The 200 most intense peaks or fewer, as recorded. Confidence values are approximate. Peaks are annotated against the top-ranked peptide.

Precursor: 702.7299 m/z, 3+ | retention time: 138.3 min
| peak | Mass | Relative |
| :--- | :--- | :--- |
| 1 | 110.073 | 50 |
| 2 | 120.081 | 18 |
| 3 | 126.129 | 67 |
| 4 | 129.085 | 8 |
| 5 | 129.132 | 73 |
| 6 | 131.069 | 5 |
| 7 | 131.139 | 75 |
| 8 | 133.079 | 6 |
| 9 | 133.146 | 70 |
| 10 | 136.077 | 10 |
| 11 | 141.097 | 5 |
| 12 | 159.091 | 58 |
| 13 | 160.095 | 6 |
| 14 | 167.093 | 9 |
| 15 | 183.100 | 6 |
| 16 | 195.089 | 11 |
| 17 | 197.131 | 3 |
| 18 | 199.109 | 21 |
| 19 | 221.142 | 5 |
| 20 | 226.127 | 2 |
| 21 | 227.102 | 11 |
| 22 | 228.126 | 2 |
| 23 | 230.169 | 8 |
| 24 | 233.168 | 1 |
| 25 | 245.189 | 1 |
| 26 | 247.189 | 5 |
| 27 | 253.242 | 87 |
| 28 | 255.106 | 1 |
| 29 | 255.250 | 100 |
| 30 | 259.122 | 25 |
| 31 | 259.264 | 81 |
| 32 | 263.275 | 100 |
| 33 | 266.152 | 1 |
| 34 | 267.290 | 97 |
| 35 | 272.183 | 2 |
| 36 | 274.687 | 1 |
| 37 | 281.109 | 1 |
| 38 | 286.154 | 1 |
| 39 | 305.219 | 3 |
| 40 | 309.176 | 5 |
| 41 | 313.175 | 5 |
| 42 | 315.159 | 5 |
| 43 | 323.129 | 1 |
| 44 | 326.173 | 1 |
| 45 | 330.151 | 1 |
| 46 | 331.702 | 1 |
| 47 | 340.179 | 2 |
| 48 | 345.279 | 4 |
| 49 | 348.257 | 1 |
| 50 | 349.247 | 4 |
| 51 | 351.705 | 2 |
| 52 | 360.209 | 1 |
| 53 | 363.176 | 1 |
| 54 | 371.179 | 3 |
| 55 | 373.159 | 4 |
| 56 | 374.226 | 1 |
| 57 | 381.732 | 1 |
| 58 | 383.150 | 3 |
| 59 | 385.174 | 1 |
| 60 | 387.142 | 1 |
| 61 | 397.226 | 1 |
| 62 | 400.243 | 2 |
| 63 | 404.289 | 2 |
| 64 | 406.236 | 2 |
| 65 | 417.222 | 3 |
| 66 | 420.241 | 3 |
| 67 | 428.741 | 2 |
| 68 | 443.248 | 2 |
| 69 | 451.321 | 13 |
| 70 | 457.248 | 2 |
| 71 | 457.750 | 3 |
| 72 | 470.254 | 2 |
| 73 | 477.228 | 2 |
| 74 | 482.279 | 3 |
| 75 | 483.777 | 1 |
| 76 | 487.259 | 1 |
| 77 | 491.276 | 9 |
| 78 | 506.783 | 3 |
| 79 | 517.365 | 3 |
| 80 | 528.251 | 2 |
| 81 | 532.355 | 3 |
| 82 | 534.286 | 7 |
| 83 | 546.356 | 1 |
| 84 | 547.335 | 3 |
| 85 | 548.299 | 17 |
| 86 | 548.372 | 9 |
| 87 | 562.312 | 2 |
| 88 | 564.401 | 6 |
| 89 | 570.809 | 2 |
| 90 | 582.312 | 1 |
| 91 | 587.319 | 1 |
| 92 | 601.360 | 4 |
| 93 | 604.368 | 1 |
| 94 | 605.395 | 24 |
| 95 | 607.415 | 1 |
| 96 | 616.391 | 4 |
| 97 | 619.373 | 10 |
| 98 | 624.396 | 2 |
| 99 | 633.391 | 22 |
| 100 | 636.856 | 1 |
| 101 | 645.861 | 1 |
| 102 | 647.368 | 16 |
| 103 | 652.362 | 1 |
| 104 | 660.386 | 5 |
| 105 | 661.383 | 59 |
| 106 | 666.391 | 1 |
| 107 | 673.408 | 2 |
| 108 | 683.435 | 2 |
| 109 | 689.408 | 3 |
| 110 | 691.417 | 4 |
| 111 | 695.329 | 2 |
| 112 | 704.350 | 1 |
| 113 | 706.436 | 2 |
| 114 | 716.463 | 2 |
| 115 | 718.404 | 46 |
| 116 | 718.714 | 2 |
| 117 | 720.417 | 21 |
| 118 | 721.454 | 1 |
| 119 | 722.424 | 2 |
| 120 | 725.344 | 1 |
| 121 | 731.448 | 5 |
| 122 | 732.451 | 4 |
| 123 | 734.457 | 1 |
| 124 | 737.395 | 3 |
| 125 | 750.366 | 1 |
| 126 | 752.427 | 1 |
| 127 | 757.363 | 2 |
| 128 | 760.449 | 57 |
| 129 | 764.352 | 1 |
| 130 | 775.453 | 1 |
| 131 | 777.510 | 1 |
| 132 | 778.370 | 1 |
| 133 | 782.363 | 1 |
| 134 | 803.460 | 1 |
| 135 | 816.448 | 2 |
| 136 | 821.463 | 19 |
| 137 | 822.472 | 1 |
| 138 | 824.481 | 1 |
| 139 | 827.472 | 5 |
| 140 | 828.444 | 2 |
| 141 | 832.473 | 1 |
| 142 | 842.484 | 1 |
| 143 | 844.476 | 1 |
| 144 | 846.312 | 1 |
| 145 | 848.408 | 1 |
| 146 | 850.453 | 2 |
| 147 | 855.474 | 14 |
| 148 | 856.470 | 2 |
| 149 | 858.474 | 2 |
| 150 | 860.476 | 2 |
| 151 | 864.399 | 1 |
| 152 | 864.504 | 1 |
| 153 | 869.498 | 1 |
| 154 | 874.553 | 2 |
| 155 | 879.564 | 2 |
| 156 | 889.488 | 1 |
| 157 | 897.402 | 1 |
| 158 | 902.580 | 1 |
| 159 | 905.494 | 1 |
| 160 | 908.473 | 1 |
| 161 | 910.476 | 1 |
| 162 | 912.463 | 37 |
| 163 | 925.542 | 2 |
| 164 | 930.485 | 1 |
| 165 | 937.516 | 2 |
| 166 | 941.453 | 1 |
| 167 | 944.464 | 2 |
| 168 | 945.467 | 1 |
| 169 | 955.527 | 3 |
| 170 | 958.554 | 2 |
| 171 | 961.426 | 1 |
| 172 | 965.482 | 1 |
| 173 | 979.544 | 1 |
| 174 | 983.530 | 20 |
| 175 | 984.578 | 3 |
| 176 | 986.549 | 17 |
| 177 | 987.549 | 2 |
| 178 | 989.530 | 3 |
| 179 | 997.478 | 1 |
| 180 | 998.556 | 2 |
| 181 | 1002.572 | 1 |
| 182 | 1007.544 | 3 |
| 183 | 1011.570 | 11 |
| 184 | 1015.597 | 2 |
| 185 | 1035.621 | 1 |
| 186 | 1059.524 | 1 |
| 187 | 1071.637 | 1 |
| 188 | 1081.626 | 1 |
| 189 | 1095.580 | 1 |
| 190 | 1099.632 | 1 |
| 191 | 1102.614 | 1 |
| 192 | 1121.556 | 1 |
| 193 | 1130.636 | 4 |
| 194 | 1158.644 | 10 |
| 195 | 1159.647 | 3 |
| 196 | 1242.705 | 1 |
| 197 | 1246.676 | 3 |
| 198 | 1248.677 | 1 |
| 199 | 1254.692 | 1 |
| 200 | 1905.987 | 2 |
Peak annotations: y1 +K[+304.2071] = 451.321, y2 +P = 548.372, y2(2+) = 274.687, y3 +G = 605.395, y4 +D = 720.417, y5 +T = 821.463, y6 +W = 1007.544, b2 +[+304.2071]-AD = 491.276, b3 +G = 548.299, b4 +I = 661.383, b5 +V = 760.449, b7 +PE = 986.549, b8 +I = 1099.632, y4-H2O(2+) = 351.705, y5-H2O = 803.460, y6-H2O = 989.530, y7-H2O = 1102.614, b8-H2O = 1081.626, a1 = 348.257, a4 = 633.391, a5 = 732.451, a7 = 958.554, a8 = 1071.637, internal VPE = 326.173, Imm-W = 159.091, tag reporter = 126.129, tag reporter = 129.132, tag reporter = 131.139, tag reporter = 133.146, Imm-W 13C = 160.095, y5 13C = 822.472, b7 13C = 987.549
Sequence: [+304.2071]-ADGIVPEIWTDGPK[+304.2071] (confidence 99%)
Elemental formula: C84[13C]14H154N18[15N]4O28; Error: +1.2 ppm; Organism: Cricetulus griseus; Measured neutral mass: 2105.168 Da; Stretches of unproven order: A1-D2, P6-E7

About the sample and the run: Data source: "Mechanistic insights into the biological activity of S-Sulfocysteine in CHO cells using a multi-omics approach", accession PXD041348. The sample derives from Cricetulus griseus. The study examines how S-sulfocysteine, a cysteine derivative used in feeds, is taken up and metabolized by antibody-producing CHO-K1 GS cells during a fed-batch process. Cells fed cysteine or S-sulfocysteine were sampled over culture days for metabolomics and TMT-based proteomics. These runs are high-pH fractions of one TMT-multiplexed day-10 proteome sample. The sample: run type: fraction series; strain: CHO-K1 GS; material: cells; extract: tryptic peptides, high pH reversed-phase fraction; fraction: fraction 3. Proteins were subjected to digestion with trypsin. Acquisition was done on timsTOF Pro.